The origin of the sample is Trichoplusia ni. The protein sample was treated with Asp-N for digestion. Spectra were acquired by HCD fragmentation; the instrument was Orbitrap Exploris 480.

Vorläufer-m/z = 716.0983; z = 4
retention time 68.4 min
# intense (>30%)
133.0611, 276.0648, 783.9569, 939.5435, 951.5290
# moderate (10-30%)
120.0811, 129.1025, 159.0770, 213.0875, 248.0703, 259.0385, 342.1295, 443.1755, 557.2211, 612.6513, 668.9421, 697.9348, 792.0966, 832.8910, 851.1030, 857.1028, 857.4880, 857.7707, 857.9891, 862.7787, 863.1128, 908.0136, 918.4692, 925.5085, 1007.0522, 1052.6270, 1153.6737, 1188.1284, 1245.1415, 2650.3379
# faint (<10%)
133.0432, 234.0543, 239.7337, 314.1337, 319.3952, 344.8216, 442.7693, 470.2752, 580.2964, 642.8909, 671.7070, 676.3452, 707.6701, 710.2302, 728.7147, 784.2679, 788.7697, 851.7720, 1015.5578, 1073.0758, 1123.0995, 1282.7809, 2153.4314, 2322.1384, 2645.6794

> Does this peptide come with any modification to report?
Yes, report carbamidomethylation on C2.

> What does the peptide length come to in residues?
A total of 24 residues.

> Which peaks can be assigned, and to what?
939.5435 [y7] | 470.2752 [y7++] | 1052.6270 [y8] | 1153.6737 [y9] | 697.9348 [y11++] | 783.9569 [y13++] | 857.4880 [y14++] | 908.0136 [y15++] | 951.5290 [y16++] | 1015.5578 [y17++] | 1123.0995 [y19++] | 1245.1415 [y21++] | 862.7787 [y22+++] | 276.0648 [b2] | 1007.0522 [y17-NH3++] | 248.0703 [a2] | 213.0875 [int. PD] | 342.1295 [int. PDE] | 443.1755 [int. PDET] | 557.2211 [int. PDETN] | 120.0811 [imm(F)] | 133.0432 [imm(C(cam))] | 857.9891 [y14++ isotope] | 863.1128 [y22+++ isotope]

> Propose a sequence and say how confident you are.
DC[Carbamidomethyl]PDETNQSTFGDIKTLPKKRTYF
Confidence: 99%
Not ruled out: -

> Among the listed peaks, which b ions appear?
b2.